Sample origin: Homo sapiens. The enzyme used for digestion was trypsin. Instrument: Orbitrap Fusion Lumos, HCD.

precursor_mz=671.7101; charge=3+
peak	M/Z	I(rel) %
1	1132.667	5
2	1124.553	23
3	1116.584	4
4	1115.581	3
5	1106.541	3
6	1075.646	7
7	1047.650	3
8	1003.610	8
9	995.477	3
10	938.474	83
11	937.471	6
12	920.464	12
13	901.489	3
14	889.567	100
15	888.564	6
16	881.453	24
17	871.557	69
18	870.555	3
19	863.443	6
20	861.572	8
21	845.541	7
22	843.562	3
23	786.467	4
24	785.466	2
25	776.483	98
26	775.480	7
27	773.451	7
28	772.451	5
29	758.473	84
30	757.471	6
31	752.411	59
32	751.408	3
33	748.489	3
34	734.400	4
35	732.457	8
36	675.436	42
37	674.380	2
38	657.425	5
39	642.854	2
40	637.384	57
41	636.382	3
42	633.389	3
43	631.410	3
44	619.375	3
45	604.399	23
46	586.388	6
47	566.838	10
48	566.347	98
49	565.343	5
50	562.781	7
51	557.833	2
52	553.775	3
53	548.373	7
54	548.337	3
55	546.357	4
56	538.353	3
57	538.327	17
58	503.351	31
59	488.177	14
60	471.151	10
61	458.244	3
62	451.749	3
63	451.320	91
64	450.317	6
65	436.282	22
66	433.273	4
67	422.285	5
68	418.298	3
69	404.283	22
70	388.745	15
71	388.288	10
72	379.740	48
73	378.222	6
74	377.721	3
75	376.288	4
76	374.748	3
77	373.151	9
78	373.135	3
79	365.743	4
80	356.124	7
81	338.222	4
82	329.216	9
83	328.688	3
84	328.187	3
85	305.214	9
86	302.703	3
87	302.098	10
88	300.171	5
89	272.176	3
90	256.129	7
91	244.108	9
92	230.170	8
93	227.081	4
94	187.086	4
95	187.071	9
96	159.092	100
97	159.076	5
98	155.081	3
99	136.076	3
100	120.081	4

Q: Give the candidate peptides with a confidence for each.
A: [+304.2071]-VVTATLWGEDADK[+304.2071] (prob. 99%)

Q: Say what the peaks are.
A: 451.320 (y1), 566.347 (y2), 637.384 (y3), 752.411 (y4), 881.453 (y5), 938.474 (y6), 1124.553 (y7), 562.781 (y7²⁺), 404.283 (b1), 503.351 (b2), 604.399 (b3), 675.436 (b4), 776.483 (b5), 889.567 (b6), 1075.646 (b7), 1132.667 (b8), 548.337 (y2-H2O), 619.375 (y3-H2O), 734.400 (y4-H2O), 863.443 (y5-H2O), 920.464 (y6-H2O), 1106.541 (y7-H2O), 553.775 (y7-H2O²⁺), 586.388 (b3-H2O), 657.425 (b4-H2O), 758.473 (b5-H2O), 871.557 (b6-H2O), 376.288 (a1), 748.489 (a5), 861.572 (a6), 1047.650 (a7), 159.076 (int. GE-CO), 187.071 (int. GE), 244.108 (int. WG), 272.176 (int. LW-CO), 300.171 (int. LW), 302.098 (int. GED), 373.135 (int. GEDA), 373.151 (int. WGE), 488.177 (int. WGED), 159.092 (W immonium), 305.214 (tag ion)
Probably co-isolated: [+304.2071]-GNPTVEVDLFTSK[+304.2071], 3+, precursor 672.38. Ions: 538.353 (y2), 674.380 (b4), 773.451 (b5), 786.467 (y4), 1116.584 (b8)